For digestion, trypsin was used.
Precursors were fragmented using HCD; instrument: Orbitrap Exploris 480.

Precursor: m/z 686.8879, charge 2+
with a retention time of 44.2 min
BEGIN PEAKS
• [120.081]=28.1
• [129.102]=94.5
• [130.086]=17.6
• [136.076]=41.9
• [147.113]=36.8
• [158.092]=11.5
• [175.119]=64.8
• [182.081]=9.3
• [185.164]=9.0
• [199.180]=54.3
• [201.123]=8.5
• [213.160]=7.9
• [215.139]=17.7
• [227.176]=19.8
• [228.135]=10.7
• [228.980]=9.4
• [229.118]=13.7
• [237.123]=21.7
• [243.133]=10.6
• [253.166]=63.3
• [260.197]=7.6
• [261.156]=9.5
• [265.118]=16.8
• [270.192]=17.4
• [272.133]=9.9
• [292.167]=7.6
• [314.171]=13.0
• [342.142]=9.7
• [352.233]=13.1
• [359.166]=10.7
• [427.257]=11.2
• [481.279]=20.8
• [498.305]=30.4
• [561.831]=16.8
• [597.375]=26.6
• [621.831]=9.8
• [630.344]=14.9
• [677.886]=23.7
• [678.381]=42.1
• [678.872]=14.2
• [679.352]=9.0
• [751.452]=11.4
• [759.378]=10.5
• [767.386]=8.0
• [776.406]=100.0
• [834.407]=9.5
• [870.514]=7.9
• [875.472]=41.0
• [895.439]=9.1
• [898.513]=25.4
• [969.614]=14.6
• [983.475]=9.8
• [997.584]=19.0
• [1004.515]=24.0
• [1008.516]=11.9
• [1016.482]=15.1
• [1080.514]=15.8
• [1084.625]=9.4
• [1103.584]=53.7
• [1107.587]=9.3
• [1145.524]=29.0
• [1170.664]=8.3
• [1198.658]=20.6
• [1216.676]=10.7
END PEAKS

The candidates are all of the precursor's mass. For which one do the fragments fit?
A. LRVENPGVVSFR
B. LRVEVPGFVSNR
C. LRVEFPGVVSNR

Answer: B
Matched b and y ions by option: 8 for A, 15 for B and 11 for C.

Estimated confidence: 99%
Fragment annotation: y7+ at 776.406, y1+ at 175.119, b2-NH3+ at 253.166, y10+ at 1103.584, parent-NH3++ at 678.381, y8+ at 875.472, b4+ at 498.305, imm F at 120.081, b5+ at 597.375, b8+ at 898.513, y9+ at 1004.515, parent-H2O++ at 677.886, b4-NH3+ at 481.279, b11+ at 1198.658, b9+ at 997.584, b2+ at 270.192, y11++ at 630.344, VE internal at 229.118, b3-NH3+ at 352.233, y1-NH3+ at 158.092, b7+ at 751.452, y3-NH3+ at 359.166, y7-NH3+ at 759.378, y2-NH3+ at 272.133, y11-NH3++ at 621.831, b10+ at 1084.625, y6+ at 679.352, VE-CO internal at 201.123, a11+ at 1170.664